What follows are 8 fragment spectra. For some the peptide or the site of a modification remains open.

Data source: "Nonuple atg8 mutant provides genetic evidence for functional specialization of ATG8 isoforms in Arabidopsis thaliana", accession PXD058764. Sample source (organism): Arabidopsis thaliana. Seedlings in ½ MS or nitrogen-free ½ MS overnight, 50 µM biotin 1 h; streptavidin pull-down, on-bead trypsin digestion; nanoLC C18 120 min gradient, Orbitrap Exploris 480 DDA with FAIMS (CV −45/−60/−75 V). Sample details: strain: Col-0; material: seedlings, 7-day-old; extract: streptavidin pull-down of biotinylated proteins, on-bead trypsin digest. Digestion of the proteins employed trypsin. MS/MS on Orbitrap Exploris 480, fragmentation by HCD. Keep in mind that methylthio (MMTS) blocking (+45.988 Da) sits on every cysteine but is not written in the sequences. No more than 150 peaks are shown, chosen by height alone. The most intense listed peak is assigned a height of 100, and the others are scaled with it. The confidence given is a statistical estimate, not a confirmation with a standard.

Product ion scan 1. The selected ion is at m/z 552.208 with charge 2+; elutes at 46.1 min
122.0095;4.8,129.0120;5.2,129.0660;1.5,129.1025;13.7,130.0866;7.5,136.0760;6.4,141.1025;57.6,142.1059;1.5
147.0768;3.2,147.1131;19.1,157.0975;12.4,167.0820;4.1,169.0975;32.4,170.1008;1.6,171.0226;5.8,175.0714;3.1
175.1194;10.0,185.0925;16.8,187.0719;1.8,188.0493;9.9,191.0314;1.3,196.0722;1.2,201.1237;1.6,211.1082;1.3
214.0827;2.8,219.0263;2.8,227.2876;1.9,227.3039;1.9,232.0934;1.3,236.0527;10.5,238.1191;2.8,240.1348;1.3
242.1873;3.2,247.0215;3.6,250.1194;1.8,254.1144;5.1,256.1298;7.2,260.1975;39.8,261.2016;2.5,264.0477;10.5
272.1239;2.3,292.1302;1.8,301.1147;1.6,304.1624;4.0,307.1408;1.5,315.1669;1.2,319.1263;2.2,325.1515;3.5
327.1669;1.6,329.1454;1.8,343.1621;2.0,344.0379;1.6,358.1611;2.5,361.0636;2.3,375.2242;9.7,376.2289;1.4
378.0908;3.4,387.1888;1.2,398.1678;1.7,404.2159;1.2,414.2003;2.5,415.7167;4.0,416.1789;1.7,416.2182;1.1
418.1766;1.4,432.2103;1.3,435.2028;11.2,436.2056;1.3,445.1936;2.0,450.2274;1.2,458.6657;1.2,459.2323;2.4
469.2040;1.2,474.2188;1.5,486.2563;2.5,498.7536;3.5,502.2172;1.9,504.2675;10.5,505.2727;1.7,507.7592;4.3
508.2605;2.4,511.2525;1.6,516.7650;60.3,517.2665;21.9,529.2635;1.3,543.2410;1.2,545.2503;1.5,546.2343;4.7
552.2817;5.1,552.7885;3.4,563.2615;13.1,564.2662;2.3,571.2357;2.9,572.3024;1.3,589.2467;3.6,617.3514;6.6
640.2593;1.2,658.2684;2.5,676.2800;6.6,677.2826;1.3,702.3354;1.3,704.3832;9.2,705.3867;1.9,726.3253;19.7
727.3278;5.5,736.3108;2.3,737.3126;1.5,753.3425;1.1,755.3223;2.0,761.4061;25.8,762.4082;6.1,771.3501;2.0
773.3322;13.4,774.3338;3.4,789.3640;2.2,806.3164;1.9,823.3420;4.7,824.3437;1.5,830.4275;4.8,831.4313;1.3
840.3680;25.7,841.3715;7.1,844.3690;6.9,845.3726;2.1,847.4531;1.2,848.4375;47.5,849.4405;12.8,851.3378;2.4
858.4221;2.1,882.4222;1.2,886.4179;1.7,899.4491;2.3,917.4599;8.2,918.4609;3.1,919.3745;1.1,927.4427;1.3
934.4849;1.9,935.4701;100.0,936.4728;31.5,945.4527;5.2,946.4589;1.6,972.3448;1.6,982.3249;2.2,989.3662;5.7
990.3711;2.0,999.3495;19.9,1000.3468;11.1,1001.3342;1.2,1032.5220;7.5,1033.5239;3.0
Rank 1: NCNYQMER
P(correct): 99%
Fragment annotation: 136.08 (imm. Y), 175.12 (y1), 236.05 (a2), 247.02 (b2-NH3), 264.05 (b2), 304.16 (y2), 361.06 (b3-NH3), 378.09 (b3), 418.18 (y3-NH3), 435.20 (y3), 436.21 (y3 M+1), 545.25 (y4-H2O), 546.23 (y4-NH3), 563.26 (y4), 564.27 (y4 M+1), 726.33 (y5), 727.33 (y5 M+1), 823.34 (y6-NH3), 824.34 (y6-NH3 M+1), 840.37 (y6), 841.37 (y6 M+1), 972.34 (y7-NH3), 989.37 (y7), 990.37 (y7 M+1)

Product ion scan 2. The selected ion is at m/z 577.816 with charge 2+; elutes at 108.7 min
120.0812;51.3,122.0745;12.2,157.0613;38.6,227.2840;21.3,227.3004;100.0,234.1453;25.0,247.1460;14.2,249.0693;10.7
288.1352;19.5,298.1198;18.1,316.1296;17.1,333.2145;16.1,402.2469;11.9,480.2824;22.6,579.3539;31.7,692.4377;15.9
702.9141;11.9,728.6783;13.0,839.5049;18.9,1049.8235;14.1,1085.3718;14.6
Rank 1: EWFIVFVSK
P(correct): 99%
Fragment annotation: 120.08 (imm. F), 234.15 (y2), 247.15 (VF internal), 288.14 (a2), 298.12 (b2-H2O), 316.13 (b2), 333.21 (y3), 480.28 (y4), 692.44 (y6), 839.50 (y7)

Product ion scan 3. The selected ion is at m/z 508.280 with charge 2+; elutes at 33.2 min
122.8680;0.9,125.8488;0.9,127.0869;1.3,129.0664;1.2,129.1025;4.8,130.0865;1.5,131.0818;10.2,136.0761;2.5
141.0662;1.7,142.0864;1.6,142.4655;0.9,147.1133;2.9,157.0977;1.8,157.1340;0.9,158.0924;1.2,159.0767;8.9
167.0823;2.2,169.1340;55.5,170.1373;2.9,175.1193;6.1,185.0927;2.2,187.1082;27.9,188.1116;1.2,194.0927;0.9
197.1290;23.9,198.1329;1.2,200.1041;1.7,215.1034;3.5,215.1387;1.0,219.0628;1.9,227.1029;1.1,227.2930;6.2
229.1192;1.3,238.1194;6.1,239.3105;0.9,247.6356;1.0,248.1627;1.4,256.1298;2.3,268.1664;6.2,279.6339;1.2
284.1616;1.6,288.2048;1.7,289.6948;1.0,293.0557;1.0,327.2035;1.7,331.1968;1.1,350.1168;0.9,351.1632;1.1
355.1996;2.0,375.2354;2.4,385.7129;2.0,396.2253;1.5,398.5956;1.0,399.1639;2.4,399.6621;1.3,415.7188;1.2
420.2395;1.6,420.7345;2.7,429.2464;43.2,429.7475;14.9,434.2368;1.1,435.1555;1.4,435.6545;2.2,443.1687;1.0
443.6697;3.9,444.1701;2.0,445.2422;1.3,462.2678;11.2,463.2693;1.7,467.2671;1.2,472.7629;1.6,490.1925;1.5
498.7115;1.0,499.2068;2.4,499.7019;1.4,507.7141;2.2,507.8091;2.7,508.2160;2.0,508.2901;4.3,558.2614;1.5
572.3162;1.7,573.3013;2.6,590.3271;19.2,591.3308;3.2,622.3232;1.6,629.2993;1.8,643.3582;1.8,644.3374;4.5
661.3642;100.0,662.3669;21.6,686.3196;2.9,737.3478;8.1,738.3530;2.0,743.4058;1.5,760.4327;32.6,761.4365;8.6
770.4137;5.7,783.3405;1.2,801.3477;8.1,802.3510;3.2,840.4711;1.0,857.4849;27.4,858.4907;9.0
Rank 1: ASPVAQSSIR
P(correct): 99%
Fragment annotation: 131.08 (a2), 141.07 (b2-H2O), 157.10 (SP-CO internal), 158.09 (y1-NH3), 159.08 (b2), 167.08 (SP-H2O internal), 169.13 (PV-CO internal), 170.14 (PV-CO internal M+1), 175.12 (y1), 185.09 (SP internal), 197.13 (PV internal), 198.13 (PV internal M+1), 200.10 (AQ internal), 238.12 (b3-H2O), 256.13 (b3), 268.17 (PVA internal), 284.16 (SPV internal), 288.20 (y2), 327.20 (a4), 355.20 (b4), 375.24 (y3), 396.23 (PVAQ internal), 420.24 (y8-H2O++), 420.73 (y8-NH3++), 429.25 (y8++), 429.75 (y8++ M+1), 445.24 (y4-NH3), 462.27 (y4), 463.27 (y4 M+1), 472.76 (y9++), 572.32 (y5-H2O), 573.30 (y5-NH3), 590.33 (y5), 591.33 (y5 M+1), 643.36 (y6-H2O), 644.34 (y6-NH3), 661.36 (y6), 662.37 (y6 M+1), 743.41 (y7-NH3), 760.43 (y7), 761.44 (y7 M+1), 857.48 (y8), 858.49 (y8 M+1)

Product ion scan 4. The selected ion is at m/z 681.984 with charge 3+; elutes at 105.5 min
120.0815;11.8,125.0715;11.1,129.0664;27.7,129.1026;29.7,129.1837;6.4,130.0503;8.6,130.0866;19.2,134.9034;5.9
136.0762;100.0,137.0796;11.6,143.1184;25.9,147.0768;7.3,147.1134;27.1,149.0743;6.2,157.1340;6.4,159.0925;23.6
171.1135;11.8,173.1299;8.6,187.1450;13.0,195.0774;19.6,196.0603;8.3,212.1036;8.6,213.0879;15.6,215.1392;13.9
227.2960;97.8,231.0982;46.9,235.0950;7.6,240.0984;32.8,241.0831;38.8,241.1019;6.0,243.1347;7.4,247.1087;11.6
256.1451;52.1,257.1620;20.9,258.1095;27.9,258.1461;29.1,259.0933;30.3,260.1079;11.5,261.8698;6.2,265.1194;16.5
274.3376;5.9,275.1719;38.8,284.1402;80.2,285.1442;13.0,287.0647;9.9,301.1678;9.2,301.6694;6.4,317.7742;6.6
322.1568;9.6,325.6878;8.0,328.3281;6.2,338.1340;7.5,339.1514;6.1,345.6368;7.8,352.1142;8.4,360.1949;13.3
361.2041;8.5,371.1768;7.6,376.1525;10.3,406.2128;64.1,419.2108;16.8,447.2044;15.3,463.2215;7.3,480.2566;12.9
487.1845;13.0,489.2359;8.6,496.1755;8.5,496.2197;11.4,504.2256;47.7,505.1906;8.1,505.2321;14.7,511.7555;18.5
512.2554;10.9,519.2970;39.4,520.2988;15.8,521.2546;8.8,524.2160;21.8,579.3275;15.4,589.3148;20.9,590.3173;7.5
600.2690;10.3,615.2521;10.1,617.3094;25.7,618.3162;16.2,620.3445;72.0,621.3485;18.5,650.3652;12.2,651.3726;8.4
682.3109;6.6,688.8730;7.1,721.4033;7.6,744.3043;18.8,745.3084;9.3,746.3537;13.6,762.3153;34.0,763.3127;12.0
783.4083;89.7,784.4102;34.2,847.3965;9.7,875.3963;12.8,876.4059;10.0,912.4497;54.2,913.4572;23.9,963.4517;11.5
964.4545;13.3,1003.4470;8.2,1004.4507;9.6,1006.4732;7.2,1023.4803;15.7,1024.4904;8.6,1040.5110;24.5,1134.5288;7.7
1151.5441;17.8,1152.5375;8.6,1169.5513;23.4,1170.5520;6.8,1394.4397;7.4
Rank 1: EEPWYGIEQEYTLMQK
P(correct): 99%
Fragment annotation: 129.10 (y1-H2O), 130.09 (y1-NH3), 136.08 (imm. Y), 137.08 (imm. Y M+1), 143.12 (GI-CO internal), 147.11 (y1), 159.09 (imm. W), 171.11 (GI internal), 187.15 (TL-CO internal), 215.14 (TL internal), 231.10 (a2), 240.10 (EQ-H2O internal), 241.08 (b2-H2O), 241.10 (EQ-H2O internal M+1), 243.13 (IE internal), 247.11 (YT-H2O internal), 256.15 (PW-CO internal), 257.16 (y2-H2O), 258.11 (EQ internal), 258.15 (y2-NH3), 259.09 (b2), 260.11 (MQ internal), 265.12 (YT internal), 275.17 (y2), 284.14 (PW internal), 285.14 (PW internal M+1), 338.13 (b3-H2O), 406.21 (y3), 447.20 (PWY internal), 463.22 (YGIE internal), 504.23 (PWYG internal), 505.23 (PWYG internal M+1), 511.76 (y8-H2O++), 512.26 (y8-H2O++ M+1), 519.30 (y4), 520.30 (y4 M+1), 524.22 (b4-H2O), 617.31 (PWYGI internal), 618.32 (PWYGI internal M+1), 620.34 (y5), 621.35 (y5 M+1), 744.30 (b6-H2O), 745.31 (b6-H2O M+1), 746.35 (PWYGIE internal), 762.32 (b6), 763.31 (b6 M+1), 783.41 (y6), 784.41 (y6 M+1), 847.40 (a7), 875.40 (b7), 876.41 (b7 M+1), 912.45 (y7), 913.46 (y7 M+1), 1023.48 (y8-NH3), 1024.49 (y8-NH3 M+1), 1040.51 (y8), 1151.54 (y9-H2O), 1152.54 (y9-H2O M+1), 1169.55 (y9), 1170.55 (y9 M+1)

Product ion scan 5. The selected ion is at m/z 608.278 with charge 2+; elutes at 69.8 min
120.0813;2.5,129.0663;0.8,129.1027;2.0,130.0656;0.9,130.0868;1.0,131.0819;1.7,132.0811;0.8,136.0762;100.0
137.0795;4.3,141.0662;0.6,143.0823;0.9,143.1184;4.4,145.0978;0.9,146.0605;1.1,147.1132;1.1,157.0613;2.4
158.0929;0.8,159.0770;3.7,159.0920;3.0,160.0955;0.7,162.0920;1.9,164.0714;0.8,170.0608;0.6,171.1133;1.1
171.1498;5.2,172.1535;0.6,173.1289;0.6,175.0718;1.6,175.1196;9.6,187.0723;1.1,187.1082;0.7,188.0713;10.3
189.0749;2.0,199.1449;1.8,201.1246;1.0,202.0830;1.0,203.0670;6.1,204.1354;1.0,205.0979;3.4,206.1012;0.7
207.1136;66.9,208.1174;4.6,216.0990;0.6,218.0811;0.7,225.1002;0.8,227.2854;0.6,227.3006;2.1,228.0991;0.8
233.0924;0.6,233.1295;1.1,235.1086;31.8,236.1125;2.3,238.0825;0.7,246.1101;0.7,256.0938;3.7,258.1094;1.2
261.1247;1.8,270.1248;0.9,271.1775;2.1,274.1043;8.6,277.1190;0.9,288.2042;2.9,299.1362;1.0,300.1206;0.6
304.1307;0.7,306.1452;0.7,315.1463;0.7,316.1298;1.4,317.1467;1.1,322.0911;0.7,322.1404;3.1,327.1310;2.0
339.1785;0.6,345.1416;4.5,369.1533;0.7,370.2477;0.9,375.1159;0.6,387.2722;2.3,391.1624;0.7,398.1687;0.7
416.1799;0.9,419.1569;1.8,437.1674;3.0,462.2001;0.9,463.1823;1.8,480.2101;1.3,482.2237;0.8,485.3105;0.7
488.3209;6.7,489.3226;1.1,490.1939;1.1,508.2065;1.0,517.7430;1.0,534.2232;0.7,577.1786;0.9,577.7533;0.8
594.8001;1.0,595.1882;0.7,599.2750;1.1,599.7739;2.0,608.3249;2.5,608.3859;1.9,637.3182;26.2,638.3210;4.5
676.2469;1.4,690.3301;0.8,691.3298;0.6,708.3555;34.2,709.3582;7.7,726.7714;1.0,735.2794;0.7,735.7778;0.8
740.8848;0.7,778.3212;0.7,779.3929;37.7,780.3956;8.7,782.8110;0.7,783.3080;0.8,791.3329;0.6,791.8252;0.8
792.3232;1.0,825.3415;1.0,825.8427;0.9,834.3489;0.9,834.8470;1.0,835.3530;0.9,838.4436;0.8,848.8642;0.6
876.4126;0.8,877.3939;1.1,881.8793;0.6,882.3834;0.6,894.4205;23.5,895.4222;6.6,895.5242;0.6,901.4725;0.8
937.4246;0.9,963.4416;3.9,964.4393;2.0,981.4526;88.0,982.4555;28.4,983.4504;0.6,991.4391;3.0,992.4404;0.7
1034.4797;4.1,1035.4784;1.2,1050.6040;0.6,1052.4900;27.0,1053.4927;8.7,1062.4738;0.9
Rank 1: YASDAACTVLR
P(correct): 99%
Fragment annotation: 131.08 (AS-CO internal), 136.08 (imm. Y), 137.08 (imm. Y M+1), 141.07 (AS-H2O internal), 143.08 (AA internal), 158.09 (y1-NH3), 159.08 (AS internal), 173.13 (TV-CO internal), 175.07 (SD-CO internal), 175.12 (y1), 187.07 (DA internal), 201.12 (TV internal), 203.07 (SD internal), 207.11 (a2), 208.12 (a2 M+1), 235.11 (b2), 236.11 (b2 M+1), 256.09 (ASD-H2O internal), 258.11 (DAA internal), 271.18 (y2-NH3), 274.10 (ASD internal), 288.20 (y2), 304.13 (b3-H2O), 322.09 (ACT internal), 322.14 (b3), 345.14 (ASDA internal), 370.25 (y3-NH3), 387.27 (y3), 419.16 (b4-H2O), 437.17 (b4), 480.21 (a5), 482.22 (y9-H2O++), 488.32 (y4), 489.32 (y4 M+1), 490.19 (b5-H2O), 508.21 (b5), 517.74 (y10-H2O++), 599.28 (precursor-H2O++), 637.32 (y5), 638.32 (y5 M+1), 708.36 (y6), 709.36 (y6 M+1), 779.39 (y7), 780.40 (y7 M+1), 876.41 (y8-H2O), 877.39 (y8-NH3), 894.42 (y8), 895.42 (y8 M+1), 963.44 (y9-H2O), 964.44 (y9-H2O M+1), 981.45 (y9), 982.46 (y9 M+1), 983.45 (y9 M+2), 1034.48 (y10-H2O), 1035.48 (y10-H2O M+1), 1052.49 (y10), 1053.49 (y10 M+1)

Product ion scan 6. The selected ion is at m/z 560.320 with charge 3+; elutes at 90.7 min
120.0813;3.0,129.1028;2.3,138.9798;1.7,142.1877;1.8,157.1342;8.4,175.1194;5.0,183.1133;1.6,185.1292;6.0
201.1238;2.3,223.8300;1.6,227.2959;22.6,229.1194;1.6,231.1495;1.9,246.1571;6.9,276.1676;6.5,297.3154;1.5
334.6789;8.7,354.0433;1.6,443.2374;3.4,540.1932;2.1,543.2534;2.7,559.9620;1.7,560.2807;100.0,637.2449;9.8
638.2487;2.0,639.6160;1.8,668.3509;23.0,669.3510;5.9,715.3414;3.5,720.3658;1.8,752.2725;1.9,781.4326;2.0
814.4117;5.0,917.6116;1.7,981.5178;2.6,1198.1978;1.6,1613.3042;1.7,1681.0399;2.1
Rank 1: AIVTLSLAELPQNPGR
P(correct): 90%
Fragment annotation: 157.13 (a2), 175.12 (y1), 185.13 (b2), 334.68 (y6++), 443.24 (y4), 668.35 (y6), 669.35 (y6 M+1), 781.43 (y7), 981.52 (y9)

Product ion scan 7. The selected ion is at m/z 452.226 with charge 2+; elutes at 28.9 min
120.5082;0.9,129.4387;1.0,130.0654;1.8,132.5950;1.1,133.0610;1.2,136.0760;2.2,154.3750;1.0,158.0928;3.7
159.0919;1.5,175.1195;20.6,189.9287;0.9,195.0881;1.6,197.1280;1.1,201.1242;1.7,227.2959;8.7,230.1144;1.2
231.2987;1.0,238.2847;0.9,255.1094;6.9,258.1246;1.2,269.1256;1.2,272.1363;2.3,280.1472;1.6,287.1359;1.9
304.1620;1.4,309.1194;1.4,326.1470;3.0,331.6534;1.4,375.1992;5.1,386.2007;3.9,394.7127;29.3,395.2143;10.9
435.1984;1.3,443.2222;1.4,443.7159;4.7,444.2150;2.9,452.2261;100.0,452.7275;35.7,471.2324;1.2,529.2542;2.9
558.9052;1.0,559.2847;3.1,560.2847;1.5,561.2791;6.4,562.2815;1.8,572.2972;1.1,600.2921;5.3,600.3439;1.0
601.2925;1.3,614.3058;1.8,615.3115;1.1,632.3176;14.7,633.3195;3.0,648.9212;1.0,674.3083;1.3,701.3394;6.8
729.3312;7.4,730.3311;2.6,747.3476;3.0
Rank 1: DRAWAER
P(correct): 99%
Fragment annotation: 158.09 (y1-NH3), 159.09 (imm. W), 175.12 (y1), 255.11 (b2-NH3), 258.12 (AW internal), 272.14 (b2), 287.14 (y2-NH3), 304.16 (y2), 326.15 (b3-NH3), 375.20 (y3), 386.20 (y6-NH3++), 394.71 (y6++), 395.21 (y6++ M+1), 443.22 (precursor-H2O++), 443.72 (precursor-NH3++), 444.22 (precursor-NH3++ M+1), 452.23 (precursor++), 452.73 (precursor++ M+1), 529.25 (b4), 561.28 (y4), 562.28 (y4 M+1), 572.30 (a5), 600.29 (b5), 601.29 (b5 M+1), 614.31 (y5-H2O), 615.31 (y5-H2O M+1), 632.32 (y5), 633.32 (y5 M+1), 701.34 (a6), 729.33 (b6), 730.33 (b6 M+1)

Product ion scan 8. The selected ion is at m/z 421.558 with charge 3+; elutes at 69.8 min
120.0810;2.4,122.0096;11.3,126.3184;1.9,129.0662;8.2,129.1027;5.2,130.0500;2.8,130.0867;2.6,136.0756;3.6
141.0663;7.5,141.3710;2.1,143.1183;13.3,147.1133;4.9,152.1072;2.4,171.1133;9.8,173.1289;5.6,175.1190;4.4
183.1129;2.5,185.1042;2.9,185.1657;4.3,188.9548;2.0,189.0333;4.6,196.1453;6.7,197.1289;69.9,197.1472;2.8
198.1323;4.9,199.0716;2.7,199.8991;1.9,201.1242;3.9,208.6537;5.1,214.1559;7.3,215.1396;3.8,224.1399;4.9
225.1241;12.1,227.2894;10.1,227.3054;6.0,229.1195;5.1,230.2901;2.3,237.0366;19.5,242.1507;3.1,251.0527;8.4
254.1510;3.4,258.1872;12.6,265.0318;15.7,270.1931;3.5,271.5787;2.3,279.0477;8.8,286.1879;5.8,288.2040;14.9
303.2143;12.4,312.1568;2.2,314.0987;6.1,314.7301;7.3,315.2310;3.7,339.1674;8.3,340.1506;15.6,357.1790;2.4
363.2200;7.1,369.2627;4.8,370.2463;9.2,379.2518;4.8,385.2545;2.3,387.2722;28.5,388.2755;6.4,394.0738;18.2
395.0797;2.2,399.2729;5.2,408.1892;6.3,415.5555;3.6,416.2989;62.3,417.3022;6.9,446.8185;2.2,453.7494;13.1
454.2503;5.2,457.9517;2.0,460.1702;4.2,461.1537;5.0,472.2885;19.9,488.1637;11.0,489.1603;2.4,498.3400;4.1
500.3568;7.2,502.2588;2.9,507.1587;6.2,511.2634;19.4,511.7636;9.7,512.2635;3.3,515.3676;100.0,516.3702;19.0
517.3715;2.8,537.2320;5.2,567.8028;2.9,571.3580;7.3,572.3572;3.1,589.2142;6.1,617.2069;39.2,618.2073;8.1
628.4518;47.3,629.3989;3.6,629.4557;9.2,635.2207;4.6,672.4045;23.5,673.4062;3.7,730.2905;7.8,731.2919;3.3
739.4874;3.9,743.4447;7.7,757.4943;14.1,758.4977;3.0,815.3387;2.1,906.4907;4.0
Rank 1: QLDCELVIRK
P(correct): 50%
Other contenders: QLDCEIVIRK, probability 50%
The sequence fits with Ile and with Leu.
Fragment annotation (top candidate): 129.10 (y1-H2O), 130.09 (y1-NH3), 147.11 (y1), 201.12 (LD-CO internal), 208.65 (y3++), 214.16 (a2), 224.14 (b2-H2O), 225.12 (b2-NH3), 229.12 (LD internal), 237.04 (DC-CO internal), 242.15 (b2), 251.05 (CE-CO internal), 258.19 (y4++), 265.03 (DC internal), 270.19 (IR internal), 279.05 (CE internal), 286.19 (y2-NH3), 303.21 (y2), 314.73 (y5++), 315.23 (y5++ M+1), 339.17 (b3-H2O), 340.15 (b3-NH3), 357.18 (b3), 369.26 (VIR internal), 370.25 (y6-H2O++), 379.25 (y6++), 394.07 (DCE internal), 395.08 (DCE internal M+1), 399.27 (y3-NH3), 415.56 (precursor-H2O+++), 416.30 (y3), 417.30 (y3 M+1), 453.75 (y7++), 454.25 (y7++ M+1), 488.16 (b4-H2O), 498.34 (y4-NH3), 502.26 (y8-H2O++), 507.16 (LDCE internal), 511.26 (y8++), 511.76 (y8++ M+1), 512.26 (y8++ M+2), 515.37 (y4), 516.37 (y4 M+1), 517.37 (y4 M+2), 567.80 (y9++), 617.21 (b5-H2O), 618.21 (b5-H2O M+1), 628.45 (y5), 629.46 (y5 M+1), 635.22 (b5), 730.29 (b6-H2O), 731.29 (b6-H2O M+1), 739.49 (y6-H2O), 757.49 (y6), 758.50 (y6 M+1), 906.49 (y7)